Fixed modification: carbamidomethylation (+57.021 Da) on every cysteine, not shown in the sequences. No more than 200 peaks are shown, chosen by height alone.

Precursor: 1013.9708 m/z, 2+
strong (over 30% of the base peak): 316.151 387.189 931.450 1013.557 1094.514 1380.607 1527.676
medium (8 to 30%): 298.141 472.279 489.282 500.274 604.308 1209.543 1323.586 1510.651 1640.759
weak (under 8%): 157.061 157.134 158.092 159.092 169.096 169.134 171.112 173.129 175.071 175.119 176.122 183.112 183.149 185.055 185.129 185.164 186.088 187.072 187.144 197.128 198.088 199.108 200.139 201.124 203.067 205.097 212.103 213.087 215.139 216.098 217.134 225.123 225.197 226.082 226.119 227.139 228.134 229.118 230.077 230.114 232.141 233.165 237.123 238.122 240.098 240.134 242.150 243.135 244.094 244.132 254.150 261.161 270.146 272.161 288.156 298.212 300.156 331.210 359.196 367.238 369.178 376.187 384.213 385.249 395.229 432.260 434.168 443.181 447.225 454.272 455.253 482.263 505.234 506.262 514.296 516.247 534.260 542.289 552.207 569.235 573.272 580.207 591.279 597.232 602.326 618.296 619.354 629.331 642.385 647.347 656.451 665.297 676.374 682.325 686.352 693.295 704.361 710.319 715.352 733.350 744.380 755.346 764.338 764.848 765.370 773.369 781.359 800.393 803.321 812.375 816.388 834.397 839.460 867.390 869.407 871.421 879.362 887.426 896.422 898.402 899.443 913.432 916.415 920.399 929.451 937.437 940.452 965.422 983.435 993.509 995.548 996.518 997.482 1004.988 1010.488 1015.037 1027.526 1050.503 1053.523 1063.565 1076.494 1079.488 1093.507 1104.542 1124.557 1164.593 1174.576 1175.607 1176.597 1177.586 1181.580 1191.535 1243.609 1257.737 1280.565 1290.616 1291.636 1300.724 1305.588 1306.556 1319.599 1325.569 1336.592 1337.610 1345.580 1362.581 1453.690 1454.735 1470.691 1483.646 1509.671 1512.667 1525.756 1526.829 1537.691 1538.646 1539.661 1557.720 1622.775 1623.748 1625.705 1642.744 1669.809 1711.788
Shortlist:
  DSLAIFGNDYPTEDGTGVR (high)
Modified residues: none
Cleavages seen: 16 of 18
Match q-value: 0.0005
Labelled peaks: [(1527.676, "y14"), (931.450, "y9"), (1380.607, "y13"), (387.189, "b4"), (1094.514, "y10"), (316.151, "b3"), (489.282, "y5"), (298.141, "b3-H2O"), (1640.759, "y15"), (1323.586, "y12"), (1209.543, "y11"), (500.274, "b5"), (472.279, "a5"), (604.308, "y6"), (1510.651, "y14-NH3"), (369.178, "b4-H2O"), (175.119, "y1"), (913.432, "y9-H2O"), (482.263, "b5-H2O"), (1711.788, "y16"), (434.168, "internal FGND"), (272.161, "internal SLA"), (834.397, "y8"), (185.129, "internal LA"), (733.350, "y7"), (203.067, "b2"), (201.124, "internal SL"), (157.134, "internal LA-CO"), (331.210, "y3"), (1509.671, "y14-H2O"), (1306.556, "y12-NH3"), (629.331, "b6-H2O"), (647.347, "b6"), (254.150, "internal SLA-H2O"), (233.165, "internal IF-CO"), (359.196, "a4"), (288.156, "a3"), (764.338, "y14 2+"), (261.161, "internal IF"), (173.129, "internal SL-CO"), (916.415, "b9-NH3"), (704.361, "b7"), (1191.535, "y11-H2O"), (686.352, "b7-H2O"), (298.212, "internal LAI"), (432.260, "y4"), (183.112, "internal SL-H2O"), (443.181, "internal PTED"), (205.097, "internal FG"), (185.055, "b2-H2O"), (175.071, "a2"), (216.098, "internal GTG"), (812.375, "y15-NH3 2+"), (230.077, "internal ND"), (800.393, "b8-H2O"), (158.092, "y1-NH3"), (816.388, "y8-H2O"), (198.088, "internal GTG-H2O"), (199.108, "internal PT"), (176.122, "y1 13C"), (171.112, "internal PT-CO")]

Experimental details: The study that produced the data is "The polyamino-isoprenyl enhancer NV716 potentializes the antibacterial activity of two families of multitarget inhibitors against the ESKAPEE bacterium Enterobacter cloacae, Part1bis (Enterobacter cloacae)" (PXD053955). Source organism: Enterobacter cloacae. Recorded for this sample: strain: ATCC 23355; material: cell lysate; extract: streptavidin enrichment of click-labelled proteins. The sample was digested using trypsin. The peptides were measured on Q Exactive Plus. Multiply charged fragments may be listed at their singly charged m/z, since the data were charge-deconvoluted.